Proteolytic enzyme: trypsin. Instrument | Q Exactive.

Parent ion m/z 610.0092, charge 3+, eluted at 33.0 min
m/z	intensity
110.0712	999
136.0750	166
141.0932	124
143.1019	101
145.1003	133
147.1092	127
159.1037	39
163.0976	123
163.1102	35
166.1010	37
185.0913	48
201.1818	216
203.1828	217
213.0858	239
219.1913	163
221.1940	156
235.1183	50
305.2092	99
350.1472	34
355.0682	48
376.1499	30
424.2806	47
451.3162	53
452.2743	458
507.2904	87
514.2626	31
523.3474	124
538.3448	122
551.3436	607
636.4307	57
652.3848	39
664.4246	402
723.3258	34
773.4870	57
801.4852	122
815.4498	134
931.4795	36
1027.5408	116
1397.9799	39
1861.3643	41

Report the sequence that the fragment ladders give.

Precursor at m/z 610.0092 and 3+, hence neutral mass 1827.006 Da.

We read the y series from the C-terminus, starting from water plus a proton (19.018):
y1 451.3162: +432.2984 = K(+304.21)
y2 538.3448: +87.0286 = S
y3 652.3848: +114.0400 = N
y4 815.4498: +163.0650 = Y
y6 1027.5408: +212.0910 = a mass that would fit D + P
What is left from the last y ion to MH+: 800.47 = a gap, not read here

b series, reading in from the N-terminus, initial value a proton (1.007):
b1 452.2743: +451.2670 = F with the terminal +304.21
b2 551.3436: +99.0693 = V
b3 664.4246: +113.0810 = L/I
b4 801.4852: +137.0606 = H

These singly charged ions give only part of the sequence: [iTRAQ8plex]-FVLH{212.0910}YNSK[iTRAQ8plex]. L = Leu or Ile.

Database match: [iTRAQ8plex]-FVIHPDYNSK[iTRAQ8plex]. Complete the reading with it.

PD accounts for the 212.0910 gap (calc. 212.080).
Peptide mass: 1827.014 Da (calculated).

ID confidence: secure
Fragment ions: 110.0712 = immonium H, 551.3436 = b2, 452.2743 = b1, 664.4246 = b3, 213.0858 = internal PD, 136.0750 = immonium Y, 815.4498 = y4, 523.3474 = a2, 801.4852 = b4, 538.3448 = y2, 1027.5408 = y6, 305.2092 = tag ion, 507.2904 = b6^2+, 636.4307 = a3, 773.4870 = a4, 451.3162 = y1, 235.1183 = internal HP, 185.0913 = internal PD-CO, 424.2806 = a1, 652.3848 = y3, 514.2626 = y6^2+